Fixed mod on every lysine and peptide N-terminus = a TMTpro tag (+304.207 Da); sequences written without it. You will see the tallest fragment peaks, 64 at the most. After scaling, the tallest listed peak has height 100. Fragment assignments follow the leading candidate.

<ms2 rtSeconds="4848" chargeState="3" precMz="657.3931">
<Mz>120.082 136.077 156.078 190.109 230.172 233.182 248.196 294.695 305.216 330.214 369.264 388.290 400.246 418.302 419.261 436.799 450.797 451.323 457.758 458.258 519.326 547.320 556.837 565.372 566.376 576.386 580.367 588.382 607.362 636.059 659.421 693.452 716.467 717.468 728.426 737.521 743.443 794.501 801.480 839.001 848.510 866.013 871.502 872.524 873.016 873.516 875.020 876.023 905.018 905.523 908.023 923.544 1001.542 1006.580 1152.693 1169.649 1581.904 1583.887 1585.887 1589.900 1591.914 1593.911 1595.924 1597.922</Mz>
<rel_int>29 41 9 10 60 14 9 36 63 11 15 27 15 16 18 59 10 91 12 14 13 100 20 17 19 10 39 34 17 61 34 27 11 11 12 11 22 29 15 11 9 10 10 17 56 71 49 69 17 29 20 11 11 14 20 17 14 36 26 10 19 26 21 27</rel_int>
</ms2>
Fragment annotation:
* 451.323 = y1 +K
* 580.367 = y2 +E
* 693.452 = y3 +I
* 794.501 = y4 +T
* 923.544 = y5 +E
* 737.521 = b1 +K
* 369.264 = b1^2
* 450.797 = b2^2 +Y
* 1006.580 = y6-CH4SO
* 1169.649 = y7-CH4SO
* 636.059 = precursor-CH4SO^3
* 136.077 = Imm-Y
* 305.216 = tag ion
Peptide: KYM[Oxidation]ETIEK (secure, 99%)
PTMs: oxidation on M3
Theoretical neutral mass: 1969.1376 Da
Mass error: +10.1 ppm
Matched intensity: 25%
Protein: Protein phosphatase 1 regulatory subunit 21 (Ppp1r21, Q3TDD9)
Location: 164-171
Observed mass: 1969.157 Da

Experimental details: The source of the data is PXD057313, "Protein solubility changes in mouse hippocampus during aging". The sample under study is from Mus musculus. For digestion, trypsin was used. Fragment spectra were generated by HCD and measured on Orbitrap Exploris 480.